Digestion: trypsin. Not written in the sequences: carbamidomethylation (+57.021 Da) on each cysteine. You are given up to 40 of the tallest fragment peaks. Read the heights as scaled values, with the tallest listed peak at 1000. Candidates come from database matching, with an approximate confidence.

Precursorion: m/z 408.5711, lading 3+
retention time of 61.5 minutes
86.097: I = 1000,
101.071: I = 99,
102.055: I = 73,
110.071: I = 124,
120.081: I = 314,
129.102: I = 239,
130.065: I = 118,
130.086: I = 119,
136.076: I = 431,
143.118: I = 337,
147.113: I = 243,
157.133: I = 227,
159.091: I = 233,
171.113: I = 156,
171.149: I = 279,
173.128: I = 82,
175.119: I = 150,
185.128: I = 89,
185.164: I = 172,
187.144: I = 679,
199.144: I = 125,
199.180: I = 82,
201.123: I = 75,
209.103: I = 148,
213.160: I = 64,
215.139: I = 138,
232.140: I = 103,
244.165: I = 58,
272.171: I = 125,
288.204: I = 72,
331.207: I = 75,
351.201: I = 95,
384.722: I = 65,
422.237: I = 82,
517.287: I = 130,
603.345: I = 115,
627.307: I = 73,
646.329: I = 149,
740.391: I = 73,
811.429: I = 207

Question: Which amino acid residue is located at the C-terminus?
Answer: K = lysine.

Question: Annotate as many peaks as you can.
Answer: y1 +K 147.113 | y5 627.307 | y6 +I 740.391 | y7 +A 811.429 | b2 +TI 215.139 | y1-H2O 129.102 | y1-NH3 130.086 | a2 187.144 | imm(L/I) 86.097 | imm(E) 102.055 | imm(H) 110.071

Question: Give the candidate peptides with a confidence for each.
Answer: TIVVAIEDHVK (high)

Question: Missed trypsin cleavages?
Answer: None were missed.

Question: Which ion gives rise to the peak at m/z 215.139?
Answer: What appears at m/z 215.139 is b2, namely the first 2 residues (TI), charge 1+.

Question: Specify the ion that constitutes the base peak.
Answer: m/z 86.097 corresponds to imm(L/I), i.e. the immonium ion of leucine or isoleucine.